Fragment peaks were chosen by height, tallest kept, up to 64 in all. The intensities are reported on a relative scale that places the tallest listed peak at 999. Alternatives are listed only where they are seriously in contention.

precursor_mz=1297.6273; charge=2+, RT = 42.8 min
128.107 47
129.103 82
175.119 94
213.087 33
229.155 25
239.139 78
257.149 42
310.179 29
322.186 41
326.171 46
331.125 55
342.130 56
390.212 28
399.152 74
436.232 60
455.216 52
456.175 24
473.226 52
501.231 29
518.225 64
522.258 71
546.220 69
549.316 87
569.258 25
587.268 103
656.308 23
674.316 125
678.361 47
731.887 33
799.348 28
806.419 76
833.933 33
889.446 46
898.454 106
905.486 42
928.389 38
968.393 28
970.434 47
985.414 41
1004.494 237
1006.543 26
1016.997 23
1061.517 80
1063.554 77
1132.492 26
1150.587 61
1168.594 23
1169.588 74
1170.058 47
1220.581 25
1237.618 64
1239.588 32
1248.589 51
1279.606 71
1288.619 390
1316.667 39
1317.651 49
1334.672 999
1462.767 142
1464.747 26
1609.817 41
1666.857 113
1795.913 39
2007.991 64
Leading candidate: [Acetyl]-ITSENPDEGFKPSSGTVQELNFR (90%)
Precursor error: +4.0 ppm | Intensity explained: 84% | Bonds covered: 19 of 22 | Precursor neutral mass: 2593.240 Da | Stretches of unproven order: I1-T2, S3-E4, P6-D7
Identified fragments: 175.12 y1+, 322.19 y2+, 436.23 y3+, 549.32 y4+, 678.36 y5+, 806.42 y6+, 905.49 y7+, 1006.54 y8+, 1063.55 y9+, 1150.59 y10+, 1237.62 y11+, 1334.67 y12+, 1462.77 y13+, 731.89 y13++, 1666.86 y15+, 833.93 y15++, 1795.91 y16+, 898.45 y16++, 2007.99 y18+, 1004.49 y18++, 1061.52 y19++, 257.15 b2+, 473.23 b4+, 587.27 b5+, 799.35 b7+, 928.39 b8+, 985.41 b9+, 1132.49 b10+, 1316.67 y12-H2O+, 1317.65 y12-NH3+, 889.45 y16-H2O++, 239.14 b2-H2O+, 326.17 b3-H2O+, 455.22 b4-H2O+, 569.26 b5-H2O+, 968.39 b9-NH3+, 128.11 a1+, 229.16 a2+, 1288.62 p-H2O++, 213.09 internal PD, 331.13 internal SEN, 342.13 internal PDE, 399.15 internal PDEG, 456.18 internal ENPD, 546.22 internal PDEGF, 674.32 internal PDEGFK

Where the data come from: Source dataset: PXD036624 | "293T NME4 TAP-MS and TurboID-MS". This one is from Homo sapiens. Sample details: strain: HEK293T; material: cells; treatment: bait: NME4. Enzyme used for proteolysis: trypsin. Measured on Q Exactive HF (HCD).